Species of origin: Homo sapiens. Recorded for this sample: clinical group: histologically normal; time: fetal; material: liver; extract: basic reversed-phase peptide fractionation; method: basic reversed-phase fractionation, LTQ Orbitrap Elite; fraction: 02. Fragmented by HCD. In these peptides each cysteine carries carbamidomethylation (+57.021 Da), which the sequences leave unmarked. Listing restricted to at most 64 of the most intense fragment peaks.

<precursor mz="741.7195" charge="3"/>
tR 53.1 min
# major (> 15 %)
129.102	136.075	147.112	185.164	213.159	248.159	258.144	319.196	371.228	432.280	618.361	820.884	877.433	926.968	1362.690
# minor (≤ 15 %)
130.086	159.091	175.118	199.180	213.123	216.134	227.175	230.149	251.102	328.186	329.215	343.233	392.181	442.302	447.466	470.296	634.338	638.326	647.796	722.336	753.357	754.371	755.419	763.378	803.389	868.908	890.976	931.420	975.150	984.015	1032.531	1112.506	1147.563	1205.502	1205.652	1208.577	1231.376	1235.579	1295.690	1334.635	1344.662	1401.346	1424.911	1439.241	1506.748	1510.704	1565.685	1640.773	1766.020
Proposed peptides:
1) SGLLVLDYSKDYNHWLATK [firm, 99%]
Calculated mass: 2222.1372 Da | Intensity explained: 76% | Cleavages seen: 15 of 18 | Protein's organism: Homo sapiens | Precursor neutral mass: 2222.137 Da | Residues whose order the peaks leave open: S1-L3, Y12-N13
Assigned peaks:
* 147.112 = y1
* 248.159 = y2
* 319.196 = y3
* 432.280 = y4
* 618.361 = y5
* 755.419 = y6
* 1032.531 = y8
* 1147.563 = y9
* 638.326 = y10(2+)
* 1362.690 = y11
* 763.378 = y12(2+)
* 1640.773 = y13
* 820.884 = y13(2+)
* 877.433 = y14(2+)
* 926.968 = y15(2+)
* 258.144 = b3
* 371.228 = b4
* 470.296 = b5
* 803.389 = b14(2+)
* 129.102 = y1-18
* 130.086 = y1-17
* 1344.662 = y11-18
* 754.371 = y12-18(2+)
* 868.908 = y14-17(2+)
* 230.149 = a3
* 343.233 = a4
* 442.302 = a5
* 185.164 = int. LV-28
* 199.180 = int. LL-28
* 213.159 = int. LV
* 216.134 = int. SK
* 227.175 = int. LL
* 251.102 = int. YS
* 328.186 = int. VLD
* 392.181 = int. LDY
* 136.075 = imm(Y)
* 159.091 = imm(W)